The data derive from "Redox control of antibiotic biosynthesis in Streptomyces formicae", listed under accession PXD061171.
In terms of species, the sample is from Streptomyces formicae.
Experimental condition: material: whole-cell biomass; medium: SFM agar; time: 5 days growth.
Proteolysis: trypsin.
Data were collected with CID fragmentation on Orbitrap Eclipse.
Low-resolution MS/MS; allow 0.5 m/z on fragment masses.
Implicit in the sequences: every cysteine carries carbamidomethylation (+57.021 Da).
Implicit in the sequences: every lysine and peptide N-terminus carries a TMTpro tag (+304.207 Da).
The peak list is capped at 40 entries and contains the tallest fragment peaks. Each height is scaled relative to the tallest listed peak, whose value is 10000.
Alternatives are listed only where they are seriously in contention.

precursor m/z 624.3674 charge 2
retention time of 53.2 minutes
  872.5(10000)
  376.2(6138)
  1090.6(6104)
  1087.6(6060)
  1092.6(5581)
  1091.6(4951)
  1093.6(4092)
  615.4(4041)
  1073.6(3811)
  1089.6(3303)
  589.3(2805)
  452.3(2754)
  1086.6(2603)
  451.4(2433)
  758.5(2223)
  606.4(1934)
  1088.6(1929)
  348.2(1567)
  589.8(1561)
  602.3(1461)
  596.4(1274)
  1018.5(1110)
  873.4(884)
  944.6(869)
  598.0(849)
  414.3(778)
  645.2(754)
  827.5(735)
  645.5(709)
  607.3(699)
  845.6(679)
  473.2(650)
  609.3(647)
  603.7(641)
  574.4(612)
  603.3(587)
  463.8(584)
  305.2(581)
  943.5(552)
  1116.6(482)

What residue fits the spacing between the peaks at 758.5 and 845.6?
The observed gap, 87.1, agrees with the residue mass of serine (S), 87.0.

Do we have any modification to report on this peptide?
None.

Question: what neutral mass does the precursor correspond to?
The value is 1246.720 Da, the product of (m/z − 1.00728) and 2.

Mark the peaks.
y_8 = 872.5; b_1 = 376.2; b_3 = 574.4; b_4 = 645.5; b_5 = 758.5; b_6 = 845.6; b_7 = 944.6; b_8 = 1073.6; b_6-18 = 827.5; a_1 = 348.2; prec-18^2+ = 615.4; y_8 isotope = 873.4

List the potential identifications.
APTAISVER
Confidence: 0.99
Competing matches: none

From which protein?
TrkA family potassium uptake protein (J4032_09535, A0ABY3WHW6), residues 32 to 40; the same sequence is also encoded elsewhere (other genes: 1).